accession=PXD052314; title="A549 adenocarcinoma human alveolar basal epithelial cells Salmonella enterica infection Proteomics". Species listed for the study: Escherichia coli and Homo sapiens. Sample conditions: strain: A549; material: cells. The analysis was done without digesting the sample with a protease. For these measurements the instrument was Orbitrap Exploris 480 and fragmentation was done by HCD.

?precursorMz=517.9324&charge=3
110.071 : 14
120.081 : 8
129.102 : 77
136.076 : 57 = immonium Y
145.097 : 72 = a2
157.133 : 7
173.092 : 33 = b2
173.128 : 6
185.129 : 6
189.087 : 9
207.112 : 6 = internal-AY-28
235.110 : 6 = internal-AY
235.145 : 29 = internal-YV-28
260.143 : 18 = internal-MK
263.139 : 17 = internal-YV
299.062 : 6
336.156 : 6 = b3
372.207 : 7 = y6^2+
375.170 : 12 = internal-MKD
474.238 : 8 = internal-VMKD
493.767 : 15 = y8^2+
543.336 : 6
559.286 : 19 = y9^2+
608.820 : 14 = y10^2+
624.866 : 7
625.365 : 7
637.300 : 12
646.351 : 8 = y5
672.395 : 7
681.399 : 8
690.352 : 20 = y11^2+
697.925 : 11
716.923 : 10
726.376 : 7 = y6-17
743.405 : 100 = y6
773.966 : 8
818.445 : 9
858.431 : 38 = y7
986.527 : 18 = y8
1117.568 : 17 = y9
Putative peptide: TAYVMKDPETRQL
How sure: secure
PTMs: none
Chemical formula: C67H110N18O22S
Theoretical neutral mass: 1550.7763 Da
Mass error: -0.6 ppm
Share of listed intensity explained: 71%
Bond coverage: 7 of 12
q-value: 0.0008
Measured neutral mass: 1550.775 Da